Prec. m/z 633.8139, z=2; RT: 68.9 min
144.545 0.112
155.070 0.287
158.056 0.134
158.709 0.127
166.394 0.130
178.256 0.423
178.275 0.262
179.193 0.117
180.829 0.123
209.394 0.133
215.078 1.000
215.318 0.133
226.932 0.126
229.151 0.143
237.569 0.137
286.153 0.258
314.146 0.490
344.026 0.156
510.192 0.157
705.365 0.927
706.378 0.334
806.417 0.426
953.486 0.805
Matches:
* [+43.0058]-GGGVFTPGAAFSR (possible, 40%)
Precursor neutral mass: 1265.613 Da
Peak annotations: [(158.056, "b2"), (215.078, "b3"), (286.153, "a4"), (314.146, "b4"), (705.365, "y7"), (806.417, "y8"), (953.486, "y9")]

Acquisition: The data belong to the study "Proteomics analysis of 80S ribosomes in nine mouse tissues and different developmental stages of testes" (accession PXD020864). The sample was sourced from Mus musculus. Conditions of this sample: material: testis; time: adult; extract: 80S ribosome (monosome) proteins. The peptides come from proteins digested with trypsin. The peptide ions were fragmented by HCD; the mass spectrometer was Orbitrap Fusion Lumos.